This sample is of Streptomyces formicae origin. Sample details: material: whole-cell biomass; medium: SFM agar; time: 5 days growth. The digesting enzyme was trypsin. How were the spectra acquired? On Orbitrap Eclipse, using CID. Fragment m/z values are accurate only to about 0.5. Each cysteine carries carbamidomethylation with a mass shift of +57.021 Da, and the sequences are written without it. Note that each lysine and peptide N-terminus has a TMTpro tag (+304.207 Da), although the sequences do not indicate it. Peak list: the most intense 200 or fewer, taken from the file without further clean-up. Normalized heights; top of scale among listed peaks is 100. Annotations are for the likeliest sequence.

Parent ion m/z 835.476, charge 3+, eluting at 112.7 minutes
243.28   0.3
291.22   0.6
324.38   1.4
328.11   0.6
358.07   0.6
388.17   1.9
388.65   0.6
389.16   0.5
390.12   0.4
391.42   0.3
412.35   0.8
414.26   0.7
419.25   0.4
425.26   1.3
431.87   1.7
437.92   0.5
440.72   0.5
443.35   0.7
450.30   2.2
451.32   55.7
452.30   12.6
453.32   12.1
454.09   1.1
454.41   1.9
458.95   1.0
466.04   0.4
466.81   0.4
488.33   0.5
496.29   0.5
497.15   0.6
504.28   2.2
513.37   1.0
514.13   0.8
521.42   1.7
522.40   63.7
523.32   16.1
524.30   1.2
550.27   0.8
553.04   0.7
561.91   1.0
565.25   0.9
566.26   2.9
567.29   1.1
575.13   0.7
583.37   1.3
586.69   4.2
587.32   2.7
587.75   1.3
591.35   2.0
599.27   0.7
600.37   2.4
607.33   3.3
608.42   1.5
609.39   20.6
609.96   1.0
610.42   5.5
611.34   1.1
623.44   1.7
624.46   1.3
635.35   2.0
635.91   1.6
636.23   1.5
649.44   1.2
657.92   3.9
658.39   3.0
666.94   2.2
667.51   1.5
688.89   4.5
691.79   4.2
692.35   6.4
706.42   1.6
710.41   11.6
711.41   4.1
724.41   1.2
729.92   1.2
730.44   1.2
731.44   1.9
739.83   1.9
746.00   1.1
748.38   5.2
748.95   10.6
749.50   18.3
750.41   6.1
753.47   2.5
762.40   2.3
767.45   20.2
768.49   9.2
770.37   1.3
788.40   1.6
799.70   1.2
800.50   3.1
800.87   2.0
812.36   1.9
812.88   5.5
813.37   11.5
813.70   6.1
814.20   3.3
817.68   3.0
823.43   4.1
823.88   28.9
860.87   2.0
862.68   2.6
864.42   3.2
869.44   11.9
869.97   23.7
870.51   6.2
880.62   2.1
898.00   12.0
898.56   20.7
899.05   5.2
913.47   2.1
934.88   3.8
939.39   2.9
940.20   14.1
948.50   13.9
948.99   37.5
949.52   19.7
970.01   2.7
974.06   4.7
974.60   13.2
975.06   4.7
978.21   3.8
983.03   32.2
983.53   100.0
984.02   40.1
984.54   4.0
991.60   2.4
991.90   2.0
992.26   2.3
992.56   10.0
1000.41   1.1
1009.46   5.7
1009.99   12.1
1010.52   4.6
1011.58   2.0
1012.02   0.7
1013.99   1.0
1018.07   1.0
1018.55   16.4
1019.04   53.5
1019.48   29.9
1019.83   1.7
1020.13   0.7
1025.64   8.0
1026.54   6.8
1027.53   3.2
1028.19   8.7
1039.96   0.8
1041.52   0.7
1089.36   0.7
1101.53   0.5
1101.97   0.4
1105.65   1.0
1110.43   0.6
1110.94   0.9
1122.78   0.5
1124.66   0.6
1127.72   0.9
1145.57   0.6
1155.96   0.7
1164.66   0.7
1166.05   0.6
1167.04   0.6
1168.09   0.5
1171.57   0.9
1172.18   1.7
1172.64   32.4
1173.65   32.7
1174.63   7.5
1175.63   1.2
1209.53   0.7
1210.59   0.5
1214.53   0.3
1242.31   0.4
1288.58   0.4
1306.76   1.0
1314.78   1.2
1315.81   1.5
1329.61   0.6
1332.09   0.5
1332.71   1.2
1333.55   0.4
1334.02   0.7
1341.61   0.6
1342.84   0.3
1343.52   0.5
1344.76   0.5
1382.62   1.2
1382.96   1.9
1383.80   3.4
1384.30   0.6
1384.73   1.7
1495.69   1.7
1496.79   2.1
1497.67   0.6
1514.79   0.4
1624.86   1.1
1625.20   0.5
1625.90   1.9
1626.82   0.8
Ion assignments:
451.32  y1
452.30  y1 iso1
522.40  y2
523.32  y2 iso1
591.35  y3-H2O
609.39  y3
657.92  y10-H2O++
666.94  y10++
691.79  b9++
710.41  y4
711.41  y4 iso1
748.38  b10++
749.50  y5-H2O
767.45  y5
768.49  y5 iso1
813.37  b11++
869.97  b12++
880.62  y6
898.00  b13++
948.99  b14++
983.53  b15-H2O++
991.60  y7-H2O
992.26  b15++
1009.46  y7
1019.04  b16-H2O++
1025.64  b6
1172.64  b7
ID: DYLTDLFPILELGTSAK [high, 99%]
Mods: only the fixed ones; Molecular formula: C104[13C]14H188N20[15N]4O34; Intensity explained: 48%; Cleavages seen: 10 of 16; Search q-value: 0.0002; Residues whose order the peaks leave open: D1-L6, P8-I9